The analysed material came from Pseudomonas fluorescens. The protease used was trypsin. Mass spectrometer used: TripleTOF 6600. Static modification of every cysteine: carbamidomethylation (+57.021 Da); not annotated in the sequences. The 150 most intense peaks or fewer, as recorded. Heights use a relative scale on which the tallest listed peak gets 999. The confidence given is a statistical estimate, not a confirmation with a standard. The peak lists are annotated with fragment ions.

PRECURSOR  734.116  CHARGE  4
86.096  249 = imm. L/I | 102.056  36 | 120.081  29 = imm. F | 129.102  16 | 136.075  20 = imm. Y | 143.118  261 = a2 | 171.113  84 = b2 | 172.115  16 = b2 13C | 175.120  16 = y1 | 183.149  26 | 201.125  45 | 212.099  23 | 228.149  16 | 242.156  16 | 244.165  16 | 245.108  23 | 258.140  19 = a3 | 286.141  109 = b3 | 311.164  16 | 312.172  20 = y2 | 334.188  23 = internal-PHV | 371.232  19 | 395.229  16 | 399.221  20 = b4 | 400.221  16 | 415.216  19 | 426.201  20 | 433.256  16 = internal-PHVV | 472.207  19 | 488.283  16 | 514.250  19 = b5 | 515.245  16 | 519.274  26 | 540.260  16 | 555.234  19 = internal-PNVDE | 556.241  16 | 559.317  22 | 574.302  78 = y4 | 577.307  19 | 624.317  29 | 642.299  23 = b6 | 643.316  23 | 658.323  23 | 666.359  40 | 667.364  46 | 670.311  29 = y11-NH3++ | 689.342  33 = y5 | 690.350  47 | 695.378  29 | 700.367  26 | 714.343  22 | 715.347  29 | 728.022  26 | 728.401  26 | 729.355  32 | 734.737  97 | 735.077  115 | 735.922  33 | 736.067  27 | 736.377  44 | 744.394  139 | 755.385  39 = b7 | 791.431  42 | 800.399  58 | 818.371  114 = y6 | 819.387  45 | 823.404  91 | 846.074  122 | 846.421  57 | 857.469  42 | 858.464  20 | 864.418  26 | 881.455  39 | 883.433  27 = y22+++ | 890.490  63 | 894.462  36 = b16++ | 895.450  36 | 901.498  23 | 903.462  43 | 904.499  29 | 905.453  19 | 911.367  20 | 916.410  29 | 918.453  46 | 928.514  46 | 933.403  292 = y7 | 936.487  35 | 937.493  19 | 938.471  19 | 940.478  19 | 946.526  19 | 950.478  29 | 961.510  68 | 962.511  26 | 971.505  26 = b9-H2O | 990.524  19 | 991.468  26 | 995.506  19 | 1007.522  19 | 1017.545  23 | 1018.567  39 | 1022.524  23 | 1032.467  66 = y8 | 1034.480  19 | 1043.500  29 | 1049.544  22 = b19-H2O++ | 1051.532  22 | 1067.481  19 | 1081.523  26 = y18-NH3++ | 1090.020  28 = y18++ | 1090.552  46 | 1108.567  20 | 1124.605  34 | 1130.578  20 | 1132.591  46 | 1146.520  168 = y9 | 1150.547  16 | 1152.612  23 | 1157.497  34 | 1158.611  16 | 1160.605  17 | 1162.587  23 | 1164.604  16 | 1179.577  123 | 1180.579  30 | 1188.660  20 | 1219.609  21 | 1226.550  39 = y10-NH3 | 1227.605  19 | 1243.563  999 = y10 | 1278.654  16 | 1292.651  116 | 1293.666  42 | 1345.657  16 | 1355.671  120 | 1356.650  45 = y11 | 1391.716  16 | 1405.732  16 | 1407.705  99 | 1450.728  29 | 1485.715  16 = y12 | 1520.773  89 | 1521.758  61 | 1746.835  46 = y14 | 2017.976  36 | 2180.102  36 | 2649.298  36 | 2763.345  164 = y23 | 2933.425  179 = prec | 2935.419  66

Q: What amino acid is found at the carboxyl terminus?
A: Residue: arginine (R).

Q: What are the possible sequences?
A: GLDIDQLPHVVNFELPNVDEDYVHR (almost certain)

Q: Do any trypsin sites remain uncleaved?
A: Zero.